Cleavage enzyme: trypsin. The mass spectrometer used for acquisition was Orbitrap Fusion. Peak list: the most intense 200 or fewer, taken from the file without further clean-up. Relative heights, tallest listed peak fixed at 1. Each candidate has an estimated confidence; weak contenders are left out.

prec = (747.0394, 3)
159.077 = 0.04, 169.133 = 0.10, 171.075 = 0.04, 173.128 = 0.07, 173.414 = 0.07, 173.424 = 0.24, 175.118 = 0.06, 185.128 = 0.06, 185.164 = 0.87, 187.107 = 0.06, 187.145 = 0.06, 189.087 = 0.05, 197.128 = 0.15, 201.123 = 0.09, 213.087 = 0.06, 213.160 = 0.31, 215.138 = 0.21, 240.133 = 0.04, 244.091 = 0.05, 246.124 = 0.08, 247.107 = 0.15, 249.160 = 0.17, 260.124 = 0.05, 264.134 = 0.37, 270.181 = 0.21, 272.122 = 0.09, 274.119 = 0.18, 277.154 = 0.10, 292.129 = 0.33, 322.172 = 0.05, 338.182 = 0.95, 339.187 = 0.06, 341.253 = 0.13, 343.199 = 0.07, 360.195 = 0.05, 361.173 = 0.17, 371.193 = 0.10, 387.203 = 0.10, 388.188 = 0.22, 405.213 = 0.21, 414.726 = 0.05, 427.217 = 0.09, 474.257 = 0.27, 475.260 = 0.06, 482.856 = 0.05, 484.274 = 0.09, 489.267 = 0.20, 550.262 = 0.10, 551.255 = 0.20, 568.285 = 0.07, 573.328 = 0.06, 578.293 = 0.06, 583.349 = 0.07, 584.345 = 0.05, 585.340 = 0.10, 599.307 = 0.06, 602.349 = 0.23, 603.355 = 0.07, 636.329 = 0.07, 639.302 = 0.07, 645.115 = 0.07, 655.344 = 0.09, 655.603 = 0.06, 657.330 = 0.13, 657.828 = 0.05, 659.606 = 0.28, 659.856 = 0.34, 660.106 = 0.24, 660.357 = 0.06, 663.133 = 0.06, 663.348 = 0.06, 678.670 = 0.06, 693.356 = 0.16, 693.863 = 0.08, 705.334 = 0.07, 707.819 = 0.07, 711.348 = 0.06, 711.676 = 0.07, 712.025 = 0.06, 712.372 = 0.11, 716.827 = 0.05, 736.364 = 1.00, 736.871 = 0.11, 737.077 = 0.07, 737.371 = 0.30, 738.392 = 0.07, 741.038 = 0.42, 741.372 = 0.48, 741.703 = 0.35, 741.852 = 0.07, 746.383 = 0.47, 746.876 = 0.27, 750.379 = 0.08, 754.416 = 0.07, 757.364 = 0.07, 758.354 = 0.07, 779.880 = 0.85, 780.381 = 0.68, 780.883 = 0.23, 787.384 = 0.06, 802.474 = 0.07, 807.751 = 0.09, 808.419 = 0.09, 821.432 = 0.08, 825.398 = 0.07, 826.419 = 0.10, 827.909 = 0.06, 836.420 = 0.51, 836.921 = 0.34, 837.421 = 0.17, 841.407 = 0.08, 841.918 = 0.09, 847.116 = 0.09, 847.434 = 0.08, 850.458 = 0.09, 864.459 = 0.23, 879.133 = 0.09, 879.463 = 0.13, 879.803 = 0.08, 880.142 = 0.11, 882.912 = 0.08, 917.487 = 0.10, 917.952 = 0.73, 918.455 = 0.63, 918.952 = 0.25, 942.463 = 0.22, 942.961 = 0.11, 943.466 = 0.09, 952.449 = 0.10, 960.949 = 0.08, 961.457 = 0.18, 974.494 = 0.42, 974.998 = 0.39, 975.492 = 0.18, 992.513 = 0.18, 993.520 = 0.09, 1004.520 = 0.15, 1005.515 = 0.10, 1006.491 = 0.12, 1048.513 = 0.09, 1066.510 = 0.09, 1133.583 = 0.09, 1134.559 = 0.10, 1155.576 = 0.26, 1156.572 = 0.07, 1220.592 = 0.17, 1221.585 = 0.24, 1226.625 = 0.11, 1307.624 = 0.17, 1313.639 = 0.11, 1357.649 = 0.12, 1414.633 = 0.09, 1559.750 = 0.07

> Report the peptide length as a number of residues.
The peptide is 19 residues long.

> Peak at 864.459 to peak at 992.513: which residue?
The spacing comes out at 128.054. That corresponds to glutamine (Q), residue mass 128.059.

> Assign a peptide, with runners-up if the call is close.
QYIYISSASAYQKPVSDYR
ID confidence: 0.99

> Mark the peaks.
internal SA (159.077) | internal PV-CO (169.133) | internal IS-CO (173.128) | y1 (175.118) | internal VS (187.107) | internal PV (197.128) | internal IS (201.123) | internal YI-CO (249.160) | a2 (264.134) | b2-H2O (274.119) | internal YI (277.154) | b2 (292.129) | y2 (338.182) | y2 isotope (339.187) | b3-H2O (387.203) | b3-NH3 (388.188) | b3 (405.213) | b4-H2O (550.262) | b4-NH3 (551.255) | b4 (568.285) | y9++ (578.293) | y5 (639.302) | y11++ (657.330) | y11++ isotope (657.828) | b5-H2O (663.348) | y6 (736.364) | y6 isotope (737.371) | prec-H2O+++ (741.038) | prec-H2O+++ isotope (741.372) | prec-H2O+++ 2nd isotope (741.703) | b6-H2O (750.379) | y14++ (779.880) | y14++ isotope (780.381) | y14++ 2nd isotope (780.883) | y15-NH3++ (827.909) | y15++ (836.420) | y15++ isotope (836.921) | y15++ 2nd isotope (837.421) | b15-NH3++ (841.918) | y7-NH3 (847.434) | y7 (864.459) | y16++ (917.952) | y16++ isotope (918.455) | y16++ 2nd isotope (918.952) | b17-H2O++ (942.463) | b17-H2O++ isotope (942.961) | b17-H2O++ 2nd isotope (943.466) | y17++ (974.494) | y17++ isotope (974.998) | y17++ 2nd isotope (975.492) | y8 (992.513) | y8 isotope (993.520) | b10-H2O (1066.510) | y9 (1155.576) | y9 isotope (1156.572) | y10 (1226.625) | y11 (1313.639) | b12-H2O (1357.649)

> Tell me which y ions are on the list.
y1, y2, y5, y6, y7, y8, y9, y10, y11, y14, y15, y16 and y17.

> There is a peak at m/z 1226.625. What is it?
You are looking at y10 at m/z 1226.625, which corresponds to the last 10 residues (AYQKPVSDYR), charge 1+.

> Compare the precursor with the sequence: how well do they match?
A theoretical m/z of 747.0392 puts the error at +0.3 ppm.